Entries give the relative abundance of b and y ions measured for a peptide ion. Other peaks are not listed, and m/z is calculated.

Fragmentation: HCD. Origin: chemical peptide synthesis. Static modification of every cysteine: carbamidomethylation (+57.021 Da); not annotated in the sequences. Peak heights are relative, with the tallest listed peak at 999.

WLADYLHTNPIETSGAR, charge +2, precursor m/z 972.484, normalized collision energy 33
- 175.12(176) [y1]
- 246.16(22) [y2]
- 300.17(395) [b2]
- 303.18(66) [y3]
- 371.21(99) [b3]
- 390.21(132) [y4]
- 486.23(230) [b4]
- 491.26(318) [y5]
- 591.80(296) [y11++]
- 620.30(176) [y6]
- 648.34(44) [y12++]
- 649.30(198) [b5]
- 729.87(143) [y13++]
- 733.38(55) [y7]
- 762.38(110) [b6]
- 787.38(121) [y14++]
- 822.90(263) [y15++]
- 830.44(834) [y8]
- 879.44(88) [y16++]
- 899.44(176) [b7]
- 944.48(571) [y9]
- 1000.49(99) [b8]
- 1045.53(977) [y10]
- 1114.53(110) [b9]
- 1182.59(999) [y11]
- 1211.58(11) [b10]
- 1295.67(318) [y12]
- 1324.67(22) [b11]
- 1453.71(44) [b12]
- 1458.73(110) [y13]
- 1573.76(66) [y14]
- 1644.80(121) [y15]

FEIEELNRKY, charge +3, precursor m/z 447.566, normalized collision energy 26
- 182.08(120) [y1]
- 277.12(240) [b2]
- 347.21(30) [y5++]
- 411.73(60) [y6++]
- 466.28(10) [y3]
- 476.25(200) [y7++]
- 532.79(999) [y8++]
- 580.32(80) [y4]
- 597.31(500) [y9++]
- 693.40(60) [y5]
- 822.45(110) [y6]
- 951.49(100) [y7]

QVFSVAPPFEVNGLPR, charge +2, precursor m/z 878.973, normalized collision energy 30
- 228.13(130) [b2]
- 272.17(40) [y2]
- 375.20(70) [b3]
- 462.23(50) [b4]
- 514.78(20) [y9++]
- 556.32(10) [y5]
- 561.30(20) [b5]
- 563.31(240) [y10++]
- 632.34(40) [b6]
- 655.39(30) [y6]
- 931.50(10) [y8]
- 1028.55(80) [y9]
- 1125.61(999) [y10]
- 1196.64(400) [y11]
- 1295.71(60) [y12]
- 1382.74(80) [y13]
- 1529.81(80) [y14]

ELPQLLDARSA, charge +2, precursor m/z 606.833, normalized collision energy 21
- 243.13(40) [b2]
- 404.23(30) [y4]
- 485.77(999) [y9++]
- 519.25(80) [y5]
- 581.33(20) [b5]
- 632.34(80) [y6]
- 694.41(20) [b6]
- 745.42(40) [y7]
- 873.48(10) [y8]
- 970.53(100) [y9]

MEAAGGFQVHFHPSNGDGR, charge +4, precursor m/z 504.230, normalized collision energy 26
- 232.14(420) [y2]
- 261.09(699) [b2]
- 332.13(220) [b3]
- 351.66(639) [y7++]
- 404.19(80) [y4]
- 420.19(60) [y8++]
- 493.73(80) [y9++]
- 499.90(100) [y13+++]
- 518.23(120) [y5]
- 518.91(140) [y14+++]
- 537.92(849) [y15+++]
- 561.60(849) [y16+++]
- 562.26(569) [y10++]
- 585.28(929) [y17+++]
- 605.26(90) [y6]
- 611.79(270) [y11++]
- 628.29(120) [y18+++]
- 675.82(180) [y12++]
- 702.32(380) [y7]
- 749.35(210) [y13++]
- 777.86(200) [y14++]
- 806.37(999) [y15++]
- 839.38(130) [y8]
- 841.89(230) [y16++]
- 986.44(60) [y9]
- 1123.50(50) [y10]

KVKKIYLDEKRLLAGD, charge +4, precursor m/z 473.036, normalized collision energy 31
- 134.04(999) [y1]
- 191.07(619) [y2]
- 228.17(130) [b2]
- 262.10(80) [y3]
- 299.23(60) [b5++]
- 356.27(60) [b3]
- 380.76(40) [b6++]
- 386.74(80) [y7++]
- 437.30(100) [b7++]
- 451.26(430) [y8++]
- 467.96(120) [b11+++]
- 484.36(50) [b4]
- 494.81(220) [b8++]
- 505.65(30) [b12+++]
- 508.77(70) [y9++]
- 543.35(160) [b13+++]
- 554.66(70) [y14+++]
- 565.31(170) [y10++]
- 567.03(260) [b14+++]
- 586.03(230) [b15+++]
- 587.68(140) [y15+++]
- 597.44(60) [b5]
- 644.37(50) [y6]
- 646.85(270) [y11++]
- 701.43(60) [b11++]
- 703.39(100) [y12++]
- 767.44(80) [y13++]
- 772.47(30) [y7]
- 1016.54(30) [y9]

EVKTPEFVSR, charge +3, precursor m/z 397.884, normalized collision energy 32
- 175.12(410) [y1]
- 181.11(10) [y3++]
- 229.12(10) [b2]
- 254.65(20) [y4++]
- 262.15(749) [y2]
- 357.21(30) [b3]
- 361.22(969) [y3]
- 367.70(60) [y6++]
- 458.26(60) [b4]
- 508.29(999) [y4]
- 555.31(10) [b5]
- 637.33(150) [y5]
- 684.36(20) [b6]
- 734.38(160) [y6]
- 835.43(40) [y7]

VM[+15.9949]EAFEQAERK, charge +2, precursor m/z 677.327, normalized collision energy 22
- 247.11(460) [b2]
- 303.21(519) [y2]
- 376.15(160) [b3]
- 447.19(140) [b4]
- 554.28(470) [y9++]
- 604.27(230) [b10++]
- 627.79(929) [y10++]
- 631.35(190) [y5]
- 723.30(170) [b6]
- 760.39(210) [y6]
- 907.46(779) [y7]
- 978.50(609) [y8]
- 1051.44(170) [b9]
- 1107.54(999) [y9]
- 1207.54(170) [b10]

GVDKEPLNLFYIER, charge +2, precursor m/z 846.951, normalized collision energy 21
- 400.22(333) [b4]
- 529.26(666) [b5]
- 711.39(166) [y11++]
- 1164.64(999) [y9]
- 1293.68(333) [y10]

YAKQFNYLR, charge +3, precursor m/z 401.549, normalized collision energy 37
- 175.12(999) [y1]
- 235.11(80) [b2]
- 288.20(559) [y2]
- 363.20(50) [b3]
- 451.27(599) [y3]
- 484.77(20) [y7++]
- 491.26(140) [b4]
- 565.31(350) [y4]
- 638.33(20) [b5]
- 712.38(500) [y5]
- 840.44(529) [y6]